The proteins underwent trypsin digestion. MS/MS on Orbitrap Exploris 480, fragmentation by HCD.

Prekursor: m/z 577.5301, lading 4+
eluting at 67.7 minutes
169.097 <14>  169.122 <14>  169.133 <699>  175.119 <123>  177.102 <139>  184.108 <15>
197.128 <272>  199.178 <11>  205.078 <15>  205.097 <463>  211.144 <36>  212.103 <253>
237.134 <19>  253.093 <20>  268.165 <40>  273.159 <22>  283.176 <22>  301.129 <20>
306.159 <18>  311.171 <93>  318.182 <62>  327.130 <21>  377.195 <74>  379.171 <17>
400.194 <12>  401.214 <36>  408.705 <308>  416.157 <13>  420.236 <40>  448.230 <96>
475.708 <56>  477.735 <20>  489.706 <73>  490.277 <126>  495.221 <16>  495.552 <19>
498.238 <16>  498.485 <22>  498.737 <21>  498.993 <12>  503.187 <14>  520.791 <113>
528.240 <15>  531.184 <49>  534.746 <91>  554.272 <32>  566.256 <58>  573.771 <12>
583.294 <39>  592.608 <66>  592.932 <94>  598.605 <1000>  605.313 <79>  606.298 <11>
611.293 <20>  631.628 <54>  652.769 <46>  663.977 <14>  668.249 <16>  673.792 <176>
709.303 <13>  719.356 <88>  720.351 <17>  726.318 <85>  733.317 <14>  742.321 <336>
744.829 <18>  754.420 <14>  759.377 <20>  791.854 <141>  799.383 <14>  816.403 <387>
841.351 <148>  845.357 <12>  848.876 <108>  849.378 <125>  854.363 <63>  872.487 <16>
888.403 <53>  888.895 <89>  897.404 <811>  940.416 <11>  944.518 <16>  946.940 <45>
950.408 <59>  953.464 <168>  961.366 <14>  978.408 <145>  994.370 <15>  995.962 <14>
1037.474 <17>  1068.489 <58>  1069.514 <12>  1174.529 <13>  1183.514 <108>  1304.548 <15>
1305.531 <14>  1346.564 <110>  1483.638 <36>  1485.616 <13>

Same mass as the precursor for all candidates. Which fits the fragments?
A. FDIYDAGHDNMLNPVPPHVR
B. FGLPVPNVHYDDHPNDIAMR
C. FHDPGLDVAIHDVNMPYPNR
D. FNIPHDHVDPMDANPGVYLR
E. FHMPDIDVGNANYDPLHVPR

FGLPVPNVHYDDHPNDIAMR, listed as B. Counting the matched b and y ions gives 1 for A, 28 for B, 1 for C, 1 for D and 1 for E.

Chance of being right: 99%
Peak labels: y15+++ = 598.605, y15++ = 897.404, int(PV-CO) = 169.133, b2 = 205.097, y7 = 816.403, y12++ = 742.321, y7++ = 408.705, int(PV) = 197.128, int(PN) = 212.103, y11++ = 673.792, y8 = 953.464, y13++ = 791.854, a2 = 177.102, y4 = 490.277, y14++ 13C = 849.378, y1 = 175.119, y11 = 1346.564, y10 = 1183.514, y14++ = 848.876, int(PNVH) = 448.230, int(VPN) = 311.171, y9++ = 534.746, y15-NH3++ = 888.895, y6 = 719.356, int(PNVHYD) = 726.318, y5 = 605.313, y3 = 377.195, b3 = 318.182, y9 = 1068.489, y14+++ = 566.256, y16+++ = 631.628, y15-H2O++ = 888.403, int(HYDD) = 531.184, y16++ = 946.940, int(GLP) = 268.165, int(LP) = 211.144, y12 = 1483.638, y17++++ 13C = 498.485, int(PND) = 327.130, y17++++ 13C2 = 498.737, int(DH) = 253.093, int(HY) = 301.129, int(PNVHY) = 611.293, y4-NH3++ = 237.134, y12+++ 13C = 495.552, y2 = 306.159, y17++++ = 498.238, y12+++ = 495.221, int(PN-CO) = 184.108, y13+++ = 528.240, y7-NH3 = 799.383, y12-H2O++ = 733.317, y17+++ = 663.977, int(HYD) = 416.157, y17++++ 13C3 = 498.993, y7-NH3++ = 400.194